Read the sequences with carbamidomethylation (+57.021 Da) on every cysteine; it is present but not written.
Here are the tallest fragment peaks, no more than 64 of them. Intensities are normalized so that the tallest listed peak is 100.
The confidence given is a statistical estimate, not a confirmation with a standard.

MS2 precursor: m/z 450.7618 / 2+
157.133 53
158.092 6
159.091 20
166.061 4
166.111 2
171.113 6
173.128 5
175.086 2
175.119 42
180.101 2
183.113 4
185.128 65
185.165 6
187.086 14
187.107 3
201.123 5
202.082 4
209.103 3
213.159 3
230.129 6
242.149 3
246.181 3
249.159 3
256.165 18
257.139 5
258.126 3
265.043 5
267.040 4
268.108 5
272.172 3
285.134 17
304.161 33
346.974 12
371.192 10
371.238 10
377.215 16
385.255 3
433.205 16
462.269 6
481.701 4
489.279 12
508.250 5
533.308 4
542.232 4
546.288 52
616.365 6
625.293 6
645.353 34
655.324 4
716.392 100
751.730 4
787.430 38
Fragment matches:
175.12  y1 +R
304.16  y2 +E
433.21  y3 +E
546.29  y4 +L
645.35  y5 +V
716.39  y6 +A
787.43  y7 +A
185.13  b2 +LA
256.17  b3 +A
158.09  y1-NH3
157.13  a2
171.11  int AV
185.17  int VL-CO
213.16  int VL
242.15  int AAV
Putative IDs:
  LAAVLEER (highly likely, 90%)
  LAAVIEER (less likely, 10%)
These differ only by I and L, which have the same mass.
Calculated mass: 899.5076 Da; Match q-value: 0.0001; Organism: Pseudomonas aeruginosa; Precursor neutral mass: 899.509 Da

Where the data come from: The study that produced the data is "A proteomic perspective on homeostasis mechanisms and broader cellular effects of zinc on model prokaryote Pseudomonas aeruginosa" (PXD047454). The material is from Pseudomonas aeruginosa PAO1. The sample: material: cells; medium: M9 minimal medium; time: 16 h (mid-log phase). Protease used: trypsin. The instrument in this experiment was Q Exactive.